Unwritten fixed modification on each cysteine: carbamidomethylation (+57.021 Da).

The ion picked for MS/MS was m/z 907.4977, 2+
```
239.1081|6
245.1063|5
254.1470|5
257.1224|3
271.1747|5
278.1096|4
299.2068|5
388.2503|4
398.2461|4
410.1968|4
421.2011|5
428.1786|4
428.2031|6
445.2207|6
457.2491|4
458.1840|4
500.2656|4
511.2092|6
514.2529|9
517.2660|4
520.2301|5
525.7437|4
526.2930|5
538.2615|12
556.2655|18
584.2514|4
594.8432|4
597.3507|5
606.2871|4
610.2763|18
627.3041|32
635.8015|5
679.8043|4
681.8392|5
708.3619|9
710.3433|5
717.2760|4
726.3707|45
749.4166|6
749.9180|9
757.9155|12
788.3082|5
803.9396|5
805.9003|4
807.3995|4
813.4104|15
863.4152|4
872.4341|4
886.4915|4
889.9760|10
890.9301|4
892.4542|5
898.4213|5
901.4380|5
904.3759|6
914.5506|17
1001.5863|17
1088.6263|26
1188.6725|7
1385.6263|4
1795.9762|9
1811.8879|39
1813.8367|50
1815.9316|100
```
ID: EAVQQAVSSPLLETTIK
Certainty: moderate
Annotation: 410.1968 -> b4-H2O, 428.2031 -> b4, 538.2615 -> b5-H2O, 556.2655 -> b5, 610.2763 -> b6-NH3, 627.3041 -> b6, 708.3619 -> b7-H2O, 726.3707 -> b7, 749.4166 -> y14-NH3++, 749.9180 -> y14-NH3++ isotope, 757.9155 -> y14++, 813.4104 -> b8, 914.5506 -> y8, 1001.5863 -> y9, 1088.6263 -> y10

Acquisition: Digestion: trypsin.